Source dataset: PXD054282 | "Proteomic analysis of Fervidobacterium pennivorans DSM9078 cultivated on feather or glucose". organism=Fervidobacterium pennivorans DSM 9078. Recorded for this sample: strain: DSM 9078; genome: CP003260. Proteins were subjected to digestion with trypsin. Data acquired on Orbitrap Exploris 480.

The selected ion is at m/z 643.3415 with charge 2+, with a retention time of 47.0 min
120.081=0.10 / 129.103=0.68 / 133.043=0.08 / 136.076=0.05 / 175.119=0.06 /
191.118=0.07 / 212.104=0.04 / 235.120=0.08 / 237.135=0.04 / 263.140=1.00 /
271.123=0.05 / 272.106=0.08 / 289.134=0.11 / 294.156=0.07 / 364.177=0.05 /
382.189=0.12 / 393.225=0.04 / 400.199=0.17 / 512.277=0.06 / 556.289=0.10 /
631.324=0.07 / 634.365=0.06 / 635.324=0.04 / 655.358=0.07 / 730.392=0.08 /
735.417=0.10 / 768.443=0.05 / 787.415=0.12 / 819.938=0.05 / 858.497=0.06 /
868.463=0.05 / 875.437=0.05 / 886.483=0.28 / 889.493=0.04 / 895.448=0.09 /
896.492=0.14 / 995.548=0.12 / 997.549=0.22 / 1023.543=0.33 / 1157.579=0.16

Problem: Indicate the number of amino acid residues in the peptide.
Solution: Number of residues: 12.

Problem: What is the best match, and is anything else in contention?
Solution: KC(+57.02)TGALVGVHPF [very high]

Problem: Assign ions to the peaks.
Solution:
y2	263.140
y3	400.199
y5	556.289
y6	655.358
y7	768.443
y10	997.549
y11	1157.579
b2	289.134
b6	631.324
b7	730.392
b8	787.415
b9	886.483
b10	1023.543
b10 2+	512.277
y3-H2O	382.189
b2-H2O	271.123
b2-NH3	272.106
a10	995.548
int HP	235.120
int VH	237.135
int GVH	294.156
int VGVH	393.225
Imm-F	120.081
Imm-C(cam)	133.043

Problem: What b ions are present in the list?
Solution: b2, b6, b7, b8, b9 and b10.